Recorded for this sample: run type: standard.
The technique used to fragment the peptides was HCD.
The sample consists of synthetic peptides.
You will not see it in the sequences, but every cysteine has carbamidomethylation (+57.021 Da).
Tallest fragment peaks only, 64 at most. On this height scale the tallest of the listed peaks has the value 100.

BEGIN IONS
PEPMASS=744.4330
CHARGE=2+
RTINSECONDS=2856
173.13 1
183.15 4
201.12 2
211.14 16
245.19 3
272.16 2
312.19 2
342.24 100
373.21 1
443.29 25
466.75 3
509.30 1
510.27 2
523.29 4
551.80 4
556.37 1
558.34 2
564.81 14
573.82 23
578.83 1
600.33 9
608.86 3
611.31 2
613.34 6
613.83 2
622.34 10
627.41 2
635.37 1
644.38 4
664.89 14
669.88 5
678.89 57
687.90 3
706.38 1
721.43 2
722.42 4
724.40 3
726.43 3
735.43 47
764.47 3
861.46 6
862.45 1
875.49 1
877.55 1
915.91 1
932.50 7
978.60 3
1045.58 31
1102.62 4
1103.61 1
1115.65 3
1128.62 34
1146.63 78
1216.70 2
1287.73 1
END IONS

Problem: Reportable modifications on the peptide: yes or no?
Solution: No, none to report.

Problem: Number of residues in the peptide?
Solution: Peptide length = 14 residues.

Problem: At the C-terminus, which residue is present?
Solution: L/I (leucine or isoleucine).

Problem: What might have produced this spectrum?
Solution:
1. SLATHTLHALTPLL, probability 99%

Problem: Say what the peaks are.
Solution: 173.13: a2, 183.15: internal PL-CO, 201.12: b2, 211.14: internal PL, 245.19: y2, 272.16: b3, 312.19: internal LTP, 342.24: y3, 373.21: b4, 443.29: y4, 466.75: b9^2+, 510.27: b5, 523.29: b10^2+, 556.37: y5, 558.34: y10^2+, 564.81: b11-H2O^2+, 573.82: b11^2+, 608.86: y11^2+, 611.31: b6, 613.34: b12-H2O^2+, 622.34: b12^2+, 627.41: y6, 635.37: y12-H2O^2+, 644.38: y12^2+, 669.88: b13-H2O^2+, 678.89: b13^2+, 706.38: b7-H2O, 724.40: b7, 735.43: precursor-H2O^2+, 764.47: y7, 861.46: b8, 877.55: y8, 932.50: b9, 978.60: y9, 1045.58: b10, 1115.65: y10, 1128.62: b11-H2O, 1146.63: b11, 1216.70: y11, 1287.73: y12

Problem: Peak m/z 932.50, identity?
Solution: Identity of m/z 932.50: b9 - the first 9 residues (SLATHTLHA), charge 1+.

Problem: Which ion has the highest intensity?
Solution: m/z 342.24 represents y3, namely the last 3 residues (PLL), charge 1+.

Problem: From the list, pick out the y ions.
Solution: y2, y3, y4, y5, y6, y7, y8, y9, y10, y11 and y12.